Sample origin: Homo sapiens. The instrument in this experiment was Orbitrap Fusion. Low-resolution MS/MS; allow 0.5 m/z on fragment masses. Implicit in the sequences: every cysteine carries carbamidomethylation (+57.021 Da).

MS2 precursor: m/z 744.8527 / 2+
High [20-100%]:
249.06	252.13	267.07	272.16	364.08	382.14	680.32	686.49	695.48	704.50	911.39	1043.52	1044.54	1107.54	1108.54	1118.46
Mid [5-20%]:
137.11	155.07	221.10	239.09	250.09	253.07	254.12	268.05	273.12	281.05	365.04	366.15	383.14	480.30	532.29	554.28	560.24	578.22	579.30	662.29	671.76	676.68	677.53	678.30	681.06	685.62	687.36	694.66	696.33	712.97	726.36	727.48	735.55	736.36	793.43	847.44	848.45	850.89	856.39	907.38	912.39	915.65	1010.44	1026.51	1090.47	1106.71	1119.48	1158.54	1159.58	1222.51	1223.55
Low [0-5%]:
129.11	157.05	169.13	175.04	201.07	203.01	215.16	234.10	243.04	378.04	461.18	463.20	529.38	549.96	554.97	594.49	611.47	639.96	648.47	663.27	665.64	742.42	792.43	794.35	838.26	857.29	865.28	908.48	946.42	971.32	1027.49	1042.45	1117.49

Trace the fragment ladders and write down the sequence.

The precursor ion at m/z 744.8527 carries charge 2+, so its neutral mass is 1487.691 Da.

In the y series, reading runs from the C-terminus and begins at water plus a proton (19.018):
y? 155.07: +136.05 = an unassigned stretch
y? 252.13: +97.06 = P
y? 366.15: +114.02 = N
y? 480.30: +114.15 = N
y? 579.30: +99.00 = V
y? 726.36: +147.06 = tentatively F, or M(+15.99)
y? 911.39: +185.03 = possibly A + N, or G + K/Q
y? 1010.44: +99.05 = V
y? 1107.54: +97.10 = P
y? 1222.51: +114.97 = D
Spacing between the final y ion and MH+: 266.19 = possibly E + H

Reading the b ions from the N-terminus, with a proton (1.007) as the start:
b2 267.07: +266.06 = possibly E + H
b3 382.14: +115.07 = D
b5 578.22: +196.08 = possibly P + V

Combined: [gap 266.06]DPV[gap 185.03][gap 147.06]VNNP[gap 136.05]. These steps give only the mass of each gap.

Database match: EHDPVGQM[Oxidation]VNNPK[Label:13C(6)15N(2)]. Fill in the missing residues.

EH weighs 266.102, for the gap of 266.06.
GQ weighs 185.080, for the gap of 185.03.
M[Oxidation] weighs 147.035, for the gap of 147.06.
K[Label:13C(6)15N(2)] weighs 136.109, for the gap of 136.05.
The whole peptide comes to 1487.692 Da, against 1487.691 measured.

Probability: 0.99
Peak labels:
ion	m/z
y1	155.07
y2	252.13
y3	366.15
y4	480.30
y5	579.30
y6	726.36
y8	911.39
y9	1010.44
y10	1107.54
y10++	554.28
y11	1222.51
y12++	680.32
b2	267.07
b3	382.14
b5	578.22
y1-H2O	137.11
y2-H2O	234.10
y4-NH3	463.20
y10-NH3	1090.47
b2-H2O	249.06
b3-H2O	364.08
b4-H2O	461.18
b5-H2O	560.24
a2	239.09
b3-H2O isotope	365.04
b3 isotope	383.14
y6 isotope	727.48
y8 isotope	912.39
y10 isotope	1108.54
y11 isotope	1223.55